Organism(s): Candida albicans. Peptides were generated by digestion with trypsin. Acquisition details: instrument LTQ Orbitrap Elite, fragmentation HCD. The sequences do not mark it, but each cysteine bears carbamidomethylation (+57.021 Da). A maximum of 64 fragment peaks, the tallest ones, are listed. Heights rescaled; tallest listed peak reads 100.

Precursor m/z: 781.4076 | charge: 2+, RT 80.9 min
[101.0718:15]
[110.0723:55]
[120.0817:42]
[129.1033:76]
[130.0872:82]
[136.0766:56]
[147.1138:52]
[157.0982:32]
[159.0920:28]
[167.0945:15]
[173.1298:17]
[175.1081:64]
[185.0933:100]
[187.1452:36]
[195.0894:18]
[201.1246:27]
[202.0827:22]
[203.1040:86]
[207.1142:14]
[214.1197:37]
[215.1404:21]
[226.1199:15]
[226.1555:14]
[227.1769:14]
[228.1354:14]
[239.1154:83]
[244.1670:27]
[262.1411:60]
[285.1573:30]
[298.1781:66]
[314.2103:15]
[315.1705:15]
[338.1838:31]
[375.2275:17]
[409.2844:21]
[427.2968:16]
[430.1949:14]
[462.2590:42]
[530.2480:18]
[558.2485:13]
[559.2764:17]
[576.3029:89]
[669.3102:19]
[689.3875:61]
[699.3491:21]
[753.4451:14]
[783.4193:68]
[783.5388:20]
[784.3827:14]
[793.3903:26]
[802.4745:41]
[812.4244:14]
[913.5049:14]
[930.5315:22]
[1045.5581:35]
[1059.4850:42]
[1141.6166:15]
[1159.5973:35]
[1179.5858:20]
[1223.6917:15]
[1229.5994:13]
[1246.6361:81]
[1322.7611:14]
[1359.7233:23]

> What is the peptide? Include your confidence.
TTLSNDQLINSIDK
How sure: confident

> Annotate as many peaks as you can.
b2-H2O = 185.0933 | y5 = 576.3029 | b2 = 203.1040 | y1-NH3 = 130.0872 | y11 = 1246.6361 | y1-H2O = 129.1033 | b3-H2O = 298.1781 | a2 = 175.1081 | y6 = 689.3875 | y2 = 262.1411 | y1 = 147.1138 | y4 = 462.2590 | y7 = 802.4745 | internal TL-CO = 187.1452 | y9 = 1045.5581 | y10 = 1159.5973 | internal LS = 201.1246 | y12 = 1359.7233 | internal SN = 202.0827 | y8 = 930.5315 | internal TL = 215.1404 | y5-NH3 = 559.2764 | internal LS-CO = 173.1298 | y3 = 375.2275 | immonium Q = 101.0718 | internal LSN = 315.1705 | internal IN = 228.1354 | y8-NH3 = 913.5049 | internal LI = 227.1769 | internal LSND = 430.1949 | y11-NH3 = 1229.5994

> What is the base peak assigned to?
Peak at m/z 185.0933, assigned b2-H2O: the first 2 residues (TT), charge 1+ after loss of water.

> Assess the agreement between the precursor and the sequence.
Referenced to the computed m/z of 781.4070, the error is +0.7 ppm.

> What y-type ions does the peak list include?
y1, y2, y3, y4, y5, y6, y7, y8, y9, y10, y11 and y12.